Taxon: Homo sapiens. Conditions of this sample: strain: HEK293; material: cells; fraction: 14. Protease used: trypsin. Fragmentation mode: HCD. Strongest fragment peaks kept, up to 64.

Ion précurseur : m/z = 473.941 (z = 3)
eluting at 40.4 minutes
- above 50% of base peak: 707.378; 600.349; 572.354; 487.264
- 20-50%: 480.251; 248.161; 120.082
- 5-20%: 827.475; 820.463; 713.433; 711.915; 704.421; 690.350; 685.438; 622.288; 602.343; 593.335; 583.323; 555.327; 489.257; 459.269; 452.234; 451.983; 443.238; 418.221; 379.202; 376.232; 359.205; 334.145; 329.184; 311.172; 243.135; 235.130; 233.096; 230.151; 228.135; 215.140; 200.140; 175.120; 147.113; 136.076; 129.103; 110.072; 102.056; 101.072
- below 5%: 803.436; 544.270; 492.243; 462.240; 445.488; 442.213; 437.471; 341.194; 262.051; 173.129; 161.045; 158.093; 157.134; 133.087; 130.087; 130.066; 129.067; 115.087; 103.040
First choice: RTTQIINITMTK
Est. probability: 0.99
Chemical formula: C60H110N18O19S
Theoretical neutral mass: 1418.7915 Da
Matched intensity: 73%
Bonds covered: 9 of 11
From protein: Nuclear mitotic apparatus protein 1 (NUMA1, Q14980)
Residues: 1810-1821
Measured neutral mass: 1418.801 Da
Residues the ladder does not order: R1-T3
Fragment ions:
| m/z | ion |
|---|---|
| 147.11 | y1 |
| 248.16 | y2 |
| 379.20 | y3 |
| 480.25 | y4 |
| 593.34 | y5 |
| 707.38 | y6 |
| 820.46 | y7 |
| 359.21 | b3 |
| 487.26 | b4 |
| 600.35 | b5 |
| 713.43 | b6 |
| 827.48 | b7 |
| 129.10 | y1-18 |
| 130.09 | y1-17 |
| 230.15 | y2-18 |
| 462.24 | y4-18 |
| 690.35 | y6-17 |
| 803.44 | y7-17 |
| 341.19 | b3-18 |
| 235.13 | b4-18(2+) |
| 583.32 | b5-17 |
| 459.27 | a4 |
| 572.35 | a5 |
| 685.44 | a6 |
| 200.14 | internal IN-28 |
| 215.14 | internal IT |
| 228.14 | internal IN |
| 233.10 | internal TM |
| 311.17 | internal NIT-18 |
| 329.18 | internal NIT |
| 334.15 | internal TMT |
| 101.07 | Imm-Q |